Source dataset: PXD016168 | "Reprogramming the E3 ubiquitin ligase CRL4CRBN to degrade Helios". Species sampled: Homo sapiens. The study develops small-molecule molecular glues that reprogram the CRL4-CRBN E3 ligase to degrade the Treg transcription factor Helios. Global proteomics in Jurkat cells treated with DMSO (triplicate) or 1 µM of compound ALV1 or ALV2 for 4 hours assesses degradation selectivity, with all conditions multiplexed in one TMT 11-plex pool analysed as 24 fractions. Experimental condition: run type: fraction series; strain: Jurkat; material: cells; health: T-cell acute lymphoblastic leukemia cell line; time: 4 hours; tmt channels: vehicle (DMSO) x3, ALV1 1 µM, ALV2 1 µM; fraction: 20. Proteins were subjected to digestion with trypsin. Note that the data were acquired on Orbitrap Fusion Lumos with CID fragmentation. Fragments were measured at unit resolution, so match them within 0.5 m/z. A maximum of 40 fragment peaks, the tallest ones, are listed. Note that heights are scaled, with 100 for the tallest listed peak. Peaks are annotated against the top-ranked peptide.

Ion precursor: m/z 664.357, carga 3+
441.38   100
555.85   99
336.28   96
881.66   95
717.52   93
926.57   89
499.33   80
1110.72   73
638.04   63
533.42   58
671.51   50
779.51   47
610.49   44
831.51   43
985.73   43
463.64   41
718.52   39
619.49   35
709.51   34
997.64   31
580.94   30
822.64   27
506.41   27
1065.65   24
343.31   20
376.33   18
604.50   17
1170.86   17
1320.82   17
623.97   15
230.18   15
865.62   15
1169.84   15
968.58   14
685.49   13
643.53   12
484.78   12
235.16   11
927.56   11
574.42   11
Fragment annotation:
y6	717.52
y7	831.51
y8	968.58
y8++	484.78
y9	1065.65
y9++	533.42
b5	779.51
b6	926.57
b8++	580.94
b9++	638.04
y6 M+1	718.52
b6 M+1	927.56
Peptide candidates:
  (tmt)-MFASLFPHNPQFIGR	90%
Modified residues: a TMT 6/10/11-plex tag on the N-terminus; Formula: C91[13C]4H140N23[15N]O21S; Theoretical neutral mass: 1990.0450 Da; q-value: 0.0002; Order not fixed by the main ion series: M1-L5, P10-R15